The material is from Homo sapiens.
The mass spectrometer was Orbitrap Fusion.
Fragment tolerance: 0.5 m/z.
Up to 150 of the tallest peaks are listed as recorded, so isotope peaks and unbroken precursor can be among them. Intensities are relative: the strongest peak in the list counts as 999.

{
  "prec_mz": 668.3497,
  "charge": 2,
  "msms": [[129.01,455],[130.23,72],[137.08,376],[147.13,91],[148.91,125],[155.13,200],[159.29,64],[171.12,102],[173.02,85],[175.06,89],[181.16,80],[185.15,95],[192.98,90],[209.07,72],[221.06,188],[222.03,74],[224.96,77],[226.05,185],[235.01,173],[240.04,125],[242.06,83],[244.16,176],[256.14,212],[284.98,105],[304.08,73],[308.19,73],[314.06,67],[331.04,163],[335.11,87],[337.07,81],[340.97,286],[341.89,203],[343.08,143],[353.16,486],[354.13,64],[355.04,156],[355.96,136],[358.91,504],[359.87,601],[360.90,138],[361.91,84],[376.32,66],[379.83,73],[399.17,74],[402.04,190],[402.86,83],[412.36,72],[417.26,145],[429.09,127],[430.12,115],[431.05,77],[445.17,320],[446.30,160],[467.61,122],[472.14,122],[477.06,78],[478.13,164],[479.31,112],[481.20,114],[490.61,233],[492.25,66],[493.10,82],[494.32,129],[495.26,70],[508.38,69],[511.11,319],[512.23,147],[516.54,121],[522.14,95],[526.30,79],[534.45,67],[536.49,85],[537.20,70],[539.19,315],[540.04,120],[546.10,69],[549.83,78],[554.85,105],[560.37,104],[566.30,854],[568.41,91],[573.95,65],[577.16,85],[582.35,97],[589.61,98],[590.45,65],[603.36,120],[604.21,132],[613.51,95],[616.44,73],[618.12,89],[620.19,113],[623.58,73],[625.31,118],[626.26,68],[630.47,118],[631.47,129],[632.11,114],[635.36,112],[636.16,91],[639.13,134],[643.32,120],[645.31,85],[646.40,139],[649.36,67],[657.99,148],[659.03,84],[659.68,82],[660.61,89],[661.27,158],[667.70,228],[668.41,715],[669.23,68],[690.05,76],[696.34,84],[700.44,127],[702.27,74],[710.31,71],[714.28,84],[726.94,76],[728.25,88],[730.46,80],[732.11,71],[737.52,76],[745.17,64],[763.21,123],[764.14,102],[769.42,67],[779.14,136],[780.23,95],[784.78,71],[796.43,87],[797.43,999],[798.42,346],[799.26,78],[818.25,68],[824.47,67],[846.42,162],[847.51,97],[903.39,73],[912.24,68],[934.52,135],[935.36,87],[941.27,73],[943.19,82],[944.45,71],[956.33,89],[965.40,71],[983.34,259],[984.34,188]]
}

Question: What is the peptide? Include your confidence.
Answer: SDQAHPPIHPTK[Label:13C(6)15N(2)]
Reliability: confident, 99%

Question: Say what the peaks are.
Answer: 137.08 is y1-H2O, 155.13 is y1, 175.06 is a2, 256.14 is y2, 314.06 is b3-NH3, 331.04 is b3, 353.16 is y3, 354.13 is y3 iso1, 399.17 is y7++, 402.04 is b4, 522.14 is b5-NH3, 539.19 is b5, 540.04 is b5 iso1, 603.36 is y5, 700.44 is y6, 797.43 is y7, 798.42 is y7 iso1, 846.42 is b8, 847.51 is b8 iso1, 934.52 is y8, 935.36 is y8 iso1, 965.40 is b9-H2O, 983.34 is b9, 984.34 is b9 iso1

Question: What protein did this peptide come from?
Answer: DNA topoisomerase 3-alpha (TOP3A, Q13472), residues 410 to 421.

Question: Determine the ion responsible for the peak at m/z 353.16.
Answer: At m/z 353.16: y3, corresponding to the last 3 residues (PTK), charge 1+.

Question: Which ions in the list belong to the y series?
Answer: y1, y2, y3, y5, y6, y7 and y8.

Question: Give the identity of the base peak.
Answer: Ion: y7. m/z: 797.43. Corresponds to the last 7 residues (PPIHPTK), charge 1+.